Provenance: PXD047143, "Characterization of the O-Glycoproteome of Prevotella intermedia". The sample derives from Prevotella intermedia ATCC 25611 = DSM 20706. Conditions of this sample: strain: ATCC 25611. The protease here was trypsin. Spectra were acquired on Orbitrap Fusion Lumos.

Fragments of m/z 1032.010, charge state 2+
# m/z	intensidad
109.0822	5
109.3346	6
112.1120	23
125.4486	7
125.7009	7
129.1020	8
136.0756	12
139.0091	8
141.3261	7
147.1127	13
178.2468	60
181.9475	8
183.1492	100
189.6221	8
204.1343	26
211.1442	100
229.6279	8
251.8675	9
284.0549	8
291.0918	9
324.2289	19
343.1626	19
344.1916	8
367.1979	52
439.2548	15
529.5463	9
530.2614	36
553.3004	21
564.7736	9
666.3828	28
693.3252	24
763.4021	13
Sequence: [Delta:H(2)C(2)]-ALIDNLNENSFLYYYGK, probability 85%
PTMs: an acetaldehyde adduct on the N-terminus
Cleavages seen: 10 of 16
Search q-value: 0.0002
Observed mass: 2062.005 Da
Order not fixed by the main ion series: A1-L2, N7-L12
Assignments:
* 183.1492 = a2
* 211.1442 = b2
* 367.1979 = y3
* 530.2614 = y4
* 666.3828 = b6
* 204.1343 = y2
* 693.3252 = y5
* 553.3004 = b5
* 343.1626 = internal IDN
* 324.2289 = b3
* 439.2548 = b4
* 147.1127 = y1
* 763.4021 = b7-NH3
* 136.0756 = Y immonium
* 129.1020 = y1-H2O